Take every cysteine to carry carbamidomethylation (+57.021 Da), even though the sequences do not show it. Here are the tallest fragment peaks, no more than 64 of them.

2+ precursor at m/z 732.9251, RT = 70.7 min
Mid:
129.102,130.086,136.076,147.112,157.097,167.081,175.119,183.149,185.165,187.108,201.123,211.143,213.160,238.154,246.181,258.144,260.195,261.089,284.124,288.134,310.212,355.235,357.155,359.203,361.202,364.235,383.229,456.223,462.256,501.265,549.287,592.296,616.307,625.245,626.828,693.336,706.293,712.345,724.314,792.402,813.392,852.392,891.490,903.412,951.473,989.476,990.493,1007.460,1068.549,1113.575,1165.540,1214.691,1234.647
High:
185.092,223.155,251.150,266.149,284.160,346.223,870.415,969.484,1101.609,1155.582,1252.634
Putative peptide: HIIPLVVTGTASEK, 0.99
Formula: C66H113N17O20 | Error: +0.6 ppm | Share of listed intensity explained: 31% | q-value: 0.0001 | From protein: Uncharacterized protein (g.32721, A0A1B6FXL1) | Residues: 145-158 | Measured neutral mass: 1463.836 Da | Stretches of unproven order: H1-I2, P4-L5, G9-E13
Peak labels:
- y11, 1101.609
- b3-H2O, 346.223
- a2, 223.155
- b2, 251.150
- y12, 1214.691
- y1-H2O, 129.102
- y1, 147.112
- b3, 364.235
- y7, 693.336
- int PLV, 310.212
- y6, 592.296
- y8, 792.402
- y1-NH3, 130.086
- y9, 891.490
- y2-H2O, 258.144

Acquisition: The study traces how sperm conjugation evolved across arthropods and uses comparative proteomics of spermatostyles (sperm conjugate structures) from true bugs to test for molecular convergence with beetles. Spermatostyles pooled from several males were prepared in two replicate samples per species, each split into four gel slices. Recorded for this sample: organism: Cuerna striata; material: spermatostyles (pooled from several males); extract: SDS-PAGE gel slice, in-gel tryptic digest; fraction: gel slice 2. Proteins were proteolysed with trypsin. These spectra were measured on Orbitrap Fusion Lumos.